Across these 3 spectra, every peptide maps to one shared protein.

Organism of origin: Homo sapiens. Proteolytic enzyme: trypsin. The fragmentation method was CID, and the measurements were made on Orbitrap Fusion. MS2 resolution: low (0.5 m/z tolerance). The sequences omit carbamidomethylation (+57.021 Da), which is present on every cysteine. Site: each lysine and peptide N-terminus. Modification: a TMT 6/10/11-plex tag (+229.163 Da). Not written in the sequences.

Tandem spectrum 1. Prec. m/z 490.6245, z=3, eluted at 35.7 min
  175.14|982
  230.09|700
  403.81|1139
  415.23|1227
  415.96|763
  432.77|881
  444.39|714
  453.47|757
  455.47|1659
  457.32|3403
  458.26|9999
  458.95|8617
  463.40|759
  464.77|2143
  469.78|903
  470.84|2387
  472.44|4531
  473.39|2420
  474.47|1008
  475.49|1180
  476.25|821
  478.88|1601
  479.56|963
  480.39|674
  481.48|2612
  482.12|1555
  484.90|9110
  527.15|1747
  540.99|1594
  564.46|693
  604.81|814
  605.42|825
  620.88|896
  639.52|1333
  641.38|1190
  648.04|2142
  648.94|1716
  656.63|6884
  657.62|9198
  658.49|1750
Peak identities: y1 +R = 175.14, y4 +HQS = 527.15, y5 +N = 641.38, y7++ +KE = 564.46, b3++ +LKE = 415.23, b4++ +N = 472.44, b5++ +H = 540.99, b6++ +Q = 604.81, b6+++ = 403.81, b4-H2O++ = 463.40, b7-H2O++ = 639.52, precursor-H2O+++ = 484.90
Call: LKENHQSR (prob. 0.99)

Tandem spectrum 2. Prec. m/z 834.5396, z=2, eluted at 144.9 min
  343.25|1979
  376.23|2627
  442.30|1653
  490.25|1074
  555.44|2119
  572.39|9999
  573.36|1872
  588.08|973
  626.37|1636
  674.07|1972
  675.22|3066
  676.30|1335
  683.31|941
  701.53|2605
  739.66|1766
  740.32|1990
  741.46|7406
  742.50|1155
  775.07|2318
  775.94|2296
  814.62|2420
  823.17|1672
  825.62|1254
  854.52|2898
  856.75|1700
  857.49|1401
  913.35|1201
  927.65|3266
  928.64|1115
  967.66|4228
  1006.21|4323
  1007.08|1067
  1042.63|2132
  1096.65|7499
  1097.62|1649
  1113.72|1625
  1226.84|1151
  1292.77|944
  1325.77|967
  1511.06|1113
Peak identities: y1 +K = 376.23, y3 +PV = 572.39, y4 +E = 701.53, y5 +L = 814.62, y6 +L = 927.65, y7 +D = 1042.63, y8 +A = 1113.72, y9 +L = 1226.84, y10 +V = 1325.77, b1 +L = 343.25, b2 +V = 442.30, b3 +L = 555.44, b4 +A = 626.37, b5 +D = 741.46, b6 +L = 854.52, b7 +L = 967.66, b8 +E = 1096.65, b10 +PV = 1292.77, precursor-H2O++ = 825.62, y3 M+1 = 573.36, b5 M+1 = 742.50, y6 M+1 = 928.64, b8 M+1 = 1097.62
Call: LVLADLLEPVK (prob. 0.99)

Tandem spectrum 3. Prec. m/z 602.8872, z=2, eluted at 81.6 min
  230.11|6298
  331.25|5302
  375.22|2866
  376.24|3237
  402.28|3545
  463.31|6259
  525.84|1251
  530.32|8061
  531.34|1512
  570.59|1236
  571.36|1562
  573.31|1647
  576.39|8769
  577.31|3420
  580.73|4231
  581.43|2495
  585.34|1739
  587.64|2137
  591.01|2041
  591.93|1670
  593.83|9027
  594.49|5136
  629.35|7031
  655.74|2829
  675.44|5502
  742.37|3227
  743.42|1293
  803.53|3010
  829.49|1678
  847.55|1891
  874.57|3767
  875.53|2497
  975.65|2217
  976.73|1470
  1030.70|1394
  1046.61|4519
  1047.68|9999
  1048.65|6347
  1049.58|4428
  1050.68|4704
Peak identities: y1 +K = 376.24, y2 +S = 463.31, y3 +L = 576.39, y4 +V = 675.44, y5 +Q = 803.53, y6 +A = 874.57, b1 +T = 331.25, b2 +A = 402.28, b3 +Q = 530.32, b4 +V = 629.35, b5 +L = 742.37, b6 +S = 829.49, precursor-H2O++ = 593.83, b3 M+1 = 531.34, y3 M+1 = 577.31, b5 M+1 = 743.42, y6 M+1 = 875.53
Call: TAQVLSK (prob. 0.99)

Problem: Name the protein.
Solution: U3 small nucleolar RNA-associated protein 14 homolog A (UTP14A, Q9BVJ6).

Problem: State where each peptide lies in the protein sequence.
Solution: LVLADLLEPVK (85-95), TAQVLSK (137-143), LKENHQSR (467-474).

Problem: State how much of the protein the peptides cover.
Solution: 3%, that is 26 of 771 residues.